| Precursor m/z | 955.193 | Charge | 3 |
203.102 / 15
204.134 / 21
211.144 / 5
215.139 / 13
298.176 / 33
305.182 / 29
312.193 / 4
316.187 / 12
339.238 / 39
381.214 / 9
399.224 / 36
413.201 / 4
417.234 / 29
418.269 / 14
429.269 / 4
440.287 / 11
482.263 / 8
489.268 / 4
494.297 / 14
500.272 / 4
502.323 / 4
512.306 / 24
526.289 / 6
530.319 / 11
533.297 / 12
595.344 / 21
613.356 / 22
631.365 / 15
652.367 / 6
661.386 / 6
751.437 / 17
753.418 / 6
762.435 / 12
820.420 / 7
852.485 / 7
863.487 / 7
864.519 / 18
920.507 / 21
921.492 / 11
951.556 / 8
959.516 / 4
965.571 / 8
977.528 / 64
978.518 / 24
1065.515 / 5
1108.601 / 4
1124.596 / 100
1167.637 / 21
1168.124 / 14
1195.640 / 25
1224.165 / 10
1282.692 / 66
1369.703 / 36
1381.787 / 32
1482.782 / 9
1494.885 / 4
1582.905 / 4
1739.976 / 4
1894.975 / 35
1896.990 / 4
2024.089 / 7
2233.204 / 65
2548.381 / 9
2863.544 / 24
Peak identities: y2 +GK at 204.134, y3 +T at 305.182, y4 +I at 418.269, y5 +D at 533.297, y6 +K at 661.386, y7 +T at 762.435, y8 +T at 863.487, y9 +G at 920.507, y10 +G at 977.528, y10++ at 489.268, y11 +F at 1124.596, y12 +A at 1195.640, y14 +SS at 1369.703, y15 +L at 1482.782, y19 at 1894.975, y22 +PLK at 2233.204, y23++ +T at 1167.637, y24++ +L at 1224.165, y25 +T at 2548.381, b2 +TT at 203.102, b3 +L at 316.187, b4 +T at 417.234, b5 +L at 530.319, b6 +T at 631.365, b13 at 1381.787, b14 +L at 1494.885, b17 +SSA at 1739.976, y10-H2O at 959.516, y22-NH3++ at 1108.601, b3-H2O at 298.176, b4-H2O at 399.224, b5-H2O at 512.306, b6-H2O at 613.356, a5 at 502.323, int. PL at 211.144, int. TL at 215.139, int. LTP at 312.193, int. PLK at 339.238, int. PTDV at 413.201, int. TLTL at 429.269, int. TPLK at 440.287, int. PTDVL at 526.289, int. PLKPTD at 652.367
Putative peptide: TTLTLTPLKPTDVLSSAFGGTTKDITGK (confidence 99%)
Formula: C127H215N31O43; Calculated mass: 2862.5590 Da; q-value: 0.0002; Protein: Uncharacterized protein (NVIE_016740, A0A060HS03); Location: 904-931; Taxon: Nitrososphaera viennensis; Neutral mass: 2862.557 Da; Order taken from the database: P7-K9, P10-V13, G27-K28

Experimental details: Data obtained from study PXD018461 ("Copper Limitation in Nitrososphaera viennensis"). organism=Nitrososphaera viennensis EN76. Recorded for this sample: strain: EN76; material: cells; treatment: copper limitation (TETA chelator); time: 13 days; extract: TRIzol protein extract. Proteolysis: trypsin. Acquisition instrument: Q Exactive Plus. Fragment peaks have been charge-reduced to 1+ wherever their charge could be determined.